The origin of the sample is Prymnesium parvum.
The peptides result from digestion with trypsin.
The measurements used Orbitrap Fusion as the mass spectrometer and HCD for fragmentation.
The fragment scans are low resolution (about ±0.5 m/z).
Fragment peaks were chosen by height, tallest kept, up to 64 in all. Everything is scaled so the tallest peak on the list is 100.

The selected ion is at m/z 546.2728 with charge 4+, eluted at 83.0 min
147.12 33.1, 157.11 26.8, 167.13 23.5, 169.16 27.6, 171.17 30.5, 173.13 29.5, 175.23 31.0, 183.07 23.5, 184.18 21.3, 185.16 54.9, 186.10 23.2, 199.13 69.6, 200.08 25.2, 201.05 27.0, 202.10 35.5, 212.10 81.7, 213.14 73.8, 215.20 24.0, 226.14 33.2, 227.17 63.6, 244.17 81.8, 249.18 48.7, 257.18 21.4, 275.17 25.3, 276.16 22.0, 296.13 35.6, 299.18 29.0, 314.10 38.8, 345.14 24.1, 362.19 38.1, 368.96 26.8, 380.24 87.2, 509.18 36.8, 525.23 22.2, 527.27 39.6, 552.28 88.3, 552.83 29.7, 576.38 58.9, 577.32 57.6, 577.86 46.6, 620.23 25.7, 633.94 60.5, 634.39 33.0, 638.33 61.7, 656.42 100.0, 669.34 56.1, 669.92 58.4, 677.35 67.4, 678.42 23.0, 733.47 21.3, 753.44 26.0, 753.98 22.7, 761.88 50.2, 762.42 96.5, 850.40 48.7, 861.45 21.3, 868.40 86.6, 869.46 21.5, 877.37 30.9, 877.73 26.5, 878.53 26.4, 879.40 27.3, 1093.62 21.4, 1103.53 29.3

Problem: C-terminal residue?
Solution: Lysine, written K.

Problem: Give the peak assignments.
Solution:
147.12	y1
244.17	y2
576.38	y5
677.35	y6
1103.53	y10
552.28	y10²⁺
380.24	b3
527.27	b4
656.42	b5
868.40	b7
226.14	y2-H2O
362.19	b3-H2O
638.33	b5-H2O
850.40	b7-H2O
215.20	a2
753.44	b6 or b13²⁺
678.42	y6 iso1
869.46	b7 iso1

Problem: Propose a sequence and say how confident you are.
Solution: ELHFEPDPNPESLTGFKPK, probability 99%

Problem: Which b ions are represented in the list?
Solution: b3, b4, b5 and b7.